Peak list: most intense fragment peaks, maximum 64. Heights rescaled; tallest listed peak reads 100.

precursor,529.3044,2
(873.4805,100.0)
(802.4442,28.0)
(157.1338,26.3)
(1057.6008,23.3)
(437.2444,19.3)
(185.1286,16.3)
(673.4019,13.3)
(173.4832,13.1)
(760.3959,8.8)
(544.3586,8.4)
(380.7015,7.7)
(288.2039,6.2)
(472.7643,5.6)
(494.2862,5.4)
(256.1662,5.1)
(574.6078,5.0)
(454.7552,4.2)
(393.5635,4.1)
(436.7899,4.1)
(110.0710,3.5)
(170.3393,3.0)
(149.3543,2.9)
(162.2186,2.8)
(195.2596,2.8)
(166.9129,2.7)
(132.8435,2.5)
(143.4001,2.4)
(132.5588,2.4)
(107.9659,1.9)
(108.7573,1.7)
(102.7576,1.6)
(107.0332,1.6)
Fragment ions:
* 157.13 = a2
* 185.13 = b2
* 256.17 = b3
* 288.20 = y2
* 437.24 = y7++
* 454.76 = b8-H2O++
* 544.36 = y4
* 673.40 = y5
* 802.44 = y6
* 873.48 = y7
* 1057.60 = precursor
Possible peptides: {"ALAEEQKRL": "99%"}
Formula: C45H80N14O15; Mass error: +1.4 ppm; Bond coverage: 5 of 8; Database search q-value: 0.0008; Protein match: HMG box-containing protein 1 (HBP1, O60381); Position in protein: 489-497; Observed mass: 1056.594 Da

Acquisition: The biological material was derived from Homo sapiens. The study characterises the HLA class I immunopeptidome of an Ewing sarcoma cell line expressing HLA-A*02:01 to find presented epitopes of the tumour-associated antigen LOXHD1. Cells were analysed before and after interferon gamma exposure, and the eluted peptides were fractionated into pools before LC-MS. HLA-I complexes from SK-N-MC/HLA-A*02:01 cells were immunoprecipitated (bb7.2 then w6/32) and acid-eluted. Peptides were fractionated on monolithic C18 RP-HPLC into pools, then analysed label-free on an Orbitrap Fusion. No protease digestion was performed before the peptides were measured. The experiment used Orbitrap Fusion as its mass spectrometer.